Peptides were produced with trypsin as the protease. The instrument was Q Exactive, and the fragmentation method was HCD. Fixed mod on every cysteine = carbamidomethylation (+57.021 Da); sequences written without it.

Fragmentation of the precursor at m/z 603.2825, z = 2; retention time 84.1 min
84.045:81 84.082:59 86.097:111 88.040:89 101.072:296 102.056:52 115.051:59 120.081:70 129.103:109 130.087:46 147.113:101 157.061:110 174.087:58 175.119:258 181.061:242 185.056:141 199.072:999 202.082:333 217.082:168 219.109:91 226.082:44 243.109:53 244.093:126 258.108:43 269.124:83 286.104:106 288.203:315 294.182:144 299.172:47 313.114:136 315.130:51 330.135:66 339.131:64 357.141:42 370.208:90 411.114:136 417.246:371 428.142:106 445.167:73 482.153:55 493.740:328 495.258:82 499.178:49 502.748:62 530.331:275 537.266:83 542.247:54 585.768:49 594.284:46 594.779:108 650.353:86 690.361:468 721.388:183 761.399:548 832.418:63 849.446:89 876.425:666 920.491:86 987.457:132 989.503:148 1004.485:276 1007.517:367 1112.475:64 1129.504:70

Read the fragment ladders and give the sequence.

The precursor has m/z 603.2825 and charge 2+, which gives a neutral mass of 1204.550 Da.

y series (read from the C-terminus; start 19.018, water plus a proton):
y1 175.119: +156.101 = R
y2 288.203: +113.084 = L/I
y3 417.246: +129.043 = E
y4 530.331: +113.085 = L/I
y5 690.361: +160.030 = C(+57.02)
y6 761.399: +71.038 = A
y7 876.425: +115.026 = D
y8 1004.485: +128.060 = Q
The last y ion falls 201.07 short of MH+, which corresponds to a gap, perhaps N + S

The b-ion series, read from the N-terminus, with a start of 1.007 (one proton):
b2 202.082: +201.075 = a gap, perhaps N + S
b4 445.167: +243.085 = a gap, perhaps D + Q, or E + N, or G + W

Putting the steps together: (201.075 Da)QDACLELR. This is not a full sequence. Leu and Ile weigh the same, so both are written L.

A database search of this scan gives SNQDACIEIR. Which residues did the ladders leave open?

201.075 Da is SN, whose residues add up to 201.075.
Total: 1204.551 Da calculated, 1204.550 Da from the precursor.

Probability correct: 0.99
Annotation: 84.045 = imm. E-18, 86.097 = imm. L/I, 88.040 = imm. D, 101.072 = imm. Q, 102.056 = imm. E, 174.087 = a2, 175.119 = y1, 185.056 = b2-17, 202.082 = b2, 243.109 = int(NQ), 244.093 = int(QD), 288.203 = y2, 313.114 = b3-17, 315.130 = int(QDA), 417.246 = y3, 428.142 = b4-17, 445.167 = b4, 493.740 = y8-18^2+, 499.178 = b5-17, 502.748 = y8^2+, 530.331 = y4, 594.284 = precursor-18^2+, 690.361 = y5, 761.399 = y6, 876.425 = y7, 987.457 = y8-17, 1004.485 = y8